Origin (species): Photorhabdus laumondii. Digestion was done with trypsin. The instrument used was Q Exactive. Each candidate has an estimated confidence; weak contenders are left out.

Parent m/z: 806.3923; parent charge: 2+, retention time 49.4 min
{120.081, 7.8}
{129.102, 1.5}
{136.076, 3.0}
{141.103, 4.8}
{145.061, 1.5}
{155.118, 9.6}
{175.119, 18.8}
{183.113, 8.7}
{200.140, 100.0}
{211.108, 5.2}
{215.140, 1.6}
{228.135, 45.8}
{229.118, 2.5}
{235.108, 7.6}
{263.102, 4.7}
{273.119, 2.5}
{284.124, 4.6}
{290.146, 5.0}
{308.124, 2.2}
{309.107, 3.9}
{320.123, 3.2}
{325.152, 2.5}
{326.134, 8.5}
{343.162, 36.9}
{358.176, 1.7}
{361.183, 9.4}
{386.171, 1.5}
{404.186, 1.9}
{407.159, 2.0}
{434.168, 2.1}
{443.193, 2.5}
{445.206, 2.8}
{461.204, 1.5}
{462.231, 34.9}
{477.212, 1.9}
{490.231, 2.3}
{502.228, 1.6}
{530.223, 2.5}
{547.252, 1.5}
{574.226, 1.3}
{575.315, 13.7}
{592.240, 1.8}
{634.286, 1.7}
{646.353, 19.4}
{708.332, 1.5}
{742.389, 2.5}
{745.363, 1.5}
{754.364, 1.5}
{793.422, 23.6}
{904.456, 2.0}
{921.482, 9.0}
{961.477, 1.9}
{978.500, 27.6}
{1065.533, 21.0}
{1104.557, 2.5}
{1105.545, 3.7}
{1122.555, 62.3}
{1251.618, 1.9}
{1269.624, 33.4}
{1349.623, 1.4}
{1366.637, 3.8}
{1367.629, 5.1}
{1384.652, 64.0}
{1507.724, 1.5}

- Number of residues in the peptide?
  The peptide has 15 residues.

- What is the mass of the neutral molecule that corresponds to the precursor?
  Using (m/z − 1.00728) × 2, the mass is 1610.770 Da.

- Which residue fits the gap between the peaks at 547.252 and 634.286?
  A gap of 87.034 fits serine (S), residue mass 87.032.

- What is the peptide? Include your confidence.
    NIDFGSGQFAITADR - confident, 99%

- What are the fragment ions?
  175.119 = y1; 290.146 = y2; 361.183 = y3; 462.231 = y4; 575.315 = y5; 646.353 = y6; 793.422 = y7; 921.482 = y8; 978.500 = y9; 1065.533 = y10; 1122.555 = y11; 1269.624 = y12; 1384.652 = y13; 228.135 = b2; 343.162 = b3; 490.231 = b4; 547.252 = b5; 634.286 = b6; 273.119 = y2-NH3; 445.206 = y4-NH3; 904.456 = y8-NH3; 961.477 = y9-NH3; 1366.637 = y13-H2O; 1367.629 = y13-NH3; 211.108 = b2-NH3; 325.152 = b3-H2O; 326.134 = b3-NH3; 530.223 = b5-NH3; 200.140 = a2; 145.061 = int. GS; 215.140 = int. IT; 229.118 = int. ID; 235.108 = int. DF-CO; 263.102 = int. DF; 320.123 = int. DFG; 407.159 = int. DFGS; 120.081 = Imm-F

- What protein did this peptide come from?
  DUF945 family protein (GPY51_03915, A0A6L9JGS7), residues 280 to 294.

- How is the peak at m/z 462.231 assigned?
  The peak at m/z 462.231 comes from y4, that is, the last 4 residues (TADR), charge 1+.

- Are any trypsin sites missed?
  Zero.

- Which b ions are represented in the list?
  b2, b3, b4, b5 and b6.